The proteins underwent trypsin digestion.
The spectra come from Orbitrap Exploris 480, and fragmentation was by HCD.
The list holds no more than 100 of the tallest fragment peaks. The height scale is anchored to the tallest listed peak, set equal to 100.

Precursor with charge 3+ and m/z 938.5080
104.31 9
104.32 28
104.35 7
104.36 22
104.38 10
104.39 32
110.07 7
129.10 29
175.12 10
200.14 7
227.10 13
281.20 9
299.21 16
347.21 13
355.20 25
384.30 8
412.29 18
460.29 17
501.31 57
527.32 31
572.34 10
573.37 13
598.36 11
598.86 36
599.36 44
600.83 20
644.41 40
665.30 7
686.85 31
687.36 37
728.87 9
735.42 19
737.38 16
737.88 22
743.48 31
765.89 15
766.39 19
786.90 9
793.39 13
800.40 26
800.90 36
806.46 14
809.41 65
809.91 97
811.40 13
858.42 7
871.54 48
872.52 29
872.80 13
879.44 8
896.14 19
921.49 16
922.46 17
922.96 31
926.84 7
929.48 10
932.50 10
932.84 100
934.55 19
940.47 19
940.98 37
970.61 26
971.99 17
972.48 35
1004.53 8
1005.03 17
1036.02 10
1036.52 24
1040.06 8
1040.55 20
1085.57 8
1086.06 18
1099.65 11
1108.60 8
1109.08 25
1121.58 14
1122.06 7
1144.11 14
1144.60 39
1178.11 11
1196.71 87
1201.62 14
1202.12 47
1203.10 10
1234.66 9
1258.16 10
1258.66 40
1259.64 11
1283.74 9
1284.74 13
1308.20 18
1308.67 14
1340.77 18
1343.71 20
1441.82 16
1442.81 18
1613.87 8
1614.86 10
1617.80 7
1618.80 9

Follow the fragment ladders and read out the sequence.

Precursor m/z 938.5080 at 3+ works out to 2812.502 Da neutral mass.

y ladder from the C-terminus, baseline water + proton = 19.018:
y1 175.12: +156.10 = R
y3 347.21: +172.09 = a gap (could be A + T, in either order)
y4 460.29: +113.08 = L/I
y5 573.37: +113.08 = L/I
y6 644.41: +71.04 = A
y7 743.48: +99.07 = V
y8 871.54: +128.06 = Q
y9 970.61: +99.07 = V
y10 1099.65: +129.04 = E
y11 1196.71: +97.06 = P
y12 1283.74: +87.03 = S
y13 1340.77: +57.03 = G
y14 1441.82: +101.05 = T
y16 1613.87: +172.05 = a gap (could be D + G, in either order)
Intact peptide (MH+) less the final y ion: 1199.64 = an unresolved gap

For the b series, read from the N-terminus and start from a proton (1.007):
b2 200.14: +199.13 = a gap (could be A + K, in either order)
b3 299.21: +99.07 = V
b4 412.29: +113.08 = L/I
b5 527.32: +115.03 = D
b6 598.36: +71.04 = A
b7 735.42: +137.06 = H
b8 806.46: +71.04 = A
b9 934.55: +128.09 = K
b 1617.80: +683.25 = an unresolved gap

b 934.55 plus y 1613.87 differs from the neutral mass plus two protons by 266.10 = a gap (could be E + H, in either order)

Together the steps give [gap 199.13]VLDAHAK[gap 266.10][gap 172.05]TGSPEVQVALL[gap 172.09]R, with each open stretch written as its mass. Mass does not tell L from I, so L stands for either.

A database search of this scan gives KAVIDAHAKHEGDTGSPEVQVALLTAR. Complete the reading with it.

199.13 = KA (calculated 199.132)
266.10 = HE (calculated 266.102)
172.05 = GD (calculated 172.048)
172.09 = TA (calculated 172.085)
Its calculated mass is 2812.483 Da, and the precursor gives 2812.502.

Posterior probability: 0.99
Fragment ions:
932.84	precursor-NH3³⁺
809.91	b16²⁺ M+1
1196.71	y11
809.41	b16²⁺
871.54	y8
599.36	y11²⁺ M+1
644.41	y6
687.36	b13²⁺ M+1
800.90	b16-NH3²⁺
598.86	y11²⁺
972.48	b19²⁺ M+1
922.96	b18²⁺ M+1
686.85	b13²⁺
743.48	y7
527.32	b5
970.61	y9
800.40	b16-H2O²⁺
1036.52	b20²⁺ M+1
737.88	b14²⁺ M+1
600.83	b11²⁺
934.55	b9
766.39	b15²⁺ M+1
735.42	b7
940.47	y18²⁺
1442.81	y14 M+1
1340.77	y13
412.29	b4
971.99	b19²⁺
922.46	b18²⁺
1005.03	y19²⁺ M+1
460.29	y4
299.21	b3
737.38	b14²⁺
1441.82	y14
765.89	b15²⁺
1201.62	y23²⁺
806.46	b8
573.37	y5
227.10	internal-PE
347.21	y3
1284.74	y12 M+1
598.36	b6
1099.65	y10
1036.02	b20²⁺
932.50	precursor-H2O³⁺
1258.16	y24²⁺
175.12	y1
728.87	b14-NH3²⁺
1283.74	y12
281.20	b3-H2O
1618.80	b16 M+1
384.30	a4
1040.06	y20²⁺
1613.87	y16
1004.53	y19²⁺
110.07	Imm-H
200.14	b2
1617.80	b16